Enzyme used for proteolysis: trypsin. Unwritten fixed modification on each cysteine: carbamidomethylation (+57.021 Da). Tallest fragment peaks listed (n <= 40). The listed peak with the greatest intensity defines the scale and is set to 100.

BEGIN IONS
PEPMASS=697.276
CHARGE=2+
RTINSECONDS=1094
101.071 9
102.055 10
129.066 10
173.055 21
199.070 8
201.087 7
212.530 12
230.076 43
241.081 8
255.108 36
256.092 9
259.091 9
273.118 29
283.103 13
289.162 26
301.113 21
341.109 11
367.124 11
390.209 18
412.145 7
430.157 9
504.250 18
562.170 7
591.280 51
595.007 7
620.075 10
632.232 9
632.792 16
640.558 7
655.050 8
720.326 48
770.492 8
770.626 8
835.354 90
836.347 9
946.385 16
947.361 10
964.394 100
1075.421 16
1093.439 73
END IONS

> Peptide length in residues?
Length: 14 residues.

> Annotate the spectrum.
289.162 is y3 | 390.209 is y4 | 504.250 is y5 | 591.280 is y6 | 720.326 is y7 | 835.354 is y8 | 964.394 is y9 | 1093.439 is y10 | 173.055 is b2 | 230.076 is b3 | 301.113 is b4 | 430.157 is b5 | 946.385 is y9-H2O | 947.361 is y9-NH3 | 1075.421 is y10-H2O | 283.103 is b4-H2O | 412.145 is b5-H2O | 273.118 is a4 | 101.071 is int(GA-CO) | 129.066 is int(GA) | 201.087 is int(AE) | 241.081 is int(EE-H2O) | 259.091 is int(EE) | 102.055 is imm(E)

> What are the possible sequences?
GDGAEEDESNTGGR
Confidence: 0.99
Not ruled out: nothing close